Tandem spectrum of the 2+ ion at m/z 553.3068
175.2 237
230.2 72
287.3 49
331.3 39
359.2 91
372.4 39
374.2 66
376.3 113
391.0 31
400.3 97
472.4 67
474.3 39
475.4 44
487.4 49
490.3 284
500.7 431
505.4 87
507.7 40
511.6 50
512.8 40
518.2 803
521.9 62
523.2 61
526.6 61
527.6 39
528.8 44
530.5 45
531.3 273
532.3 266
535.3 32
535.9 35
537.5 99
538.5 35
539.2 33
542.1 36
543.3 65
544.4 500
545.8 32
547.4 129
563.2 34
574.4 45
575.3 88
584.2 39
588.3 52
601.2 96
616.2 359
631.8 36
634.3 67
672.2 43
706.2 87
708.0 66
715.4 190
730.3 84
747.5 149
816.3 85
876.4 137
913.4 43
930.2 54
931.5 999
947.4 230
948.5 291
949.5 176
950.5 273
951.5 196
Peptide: (tmt)-GISEVTDR
Confidence: 99%
Formula: C43[13C]4H81N12[15N]O17 | Calculated mass: 1104.5978 Da | Bond coverage: 6 of 7
Peak annotations:
931.5,b7+
544.4,precursor-H2O++
616.2,b4+
490.3,y4+
175.2,y1+
715.4,b5+
400.3,b2+
601.2,y5-H2O+
706.2,y6+
374.2,y3-NH3+
588.3,a4+
487.4,b3+
287.3,b1+
372.4,a2+

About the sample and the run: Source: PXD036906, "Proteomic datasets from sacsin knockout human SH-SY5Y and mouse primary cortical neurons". Species: Mus musculus. Proteins were subjected to digestion with trypsin. Frag. method: CID. Fragment tolerance: 0.5 m/z.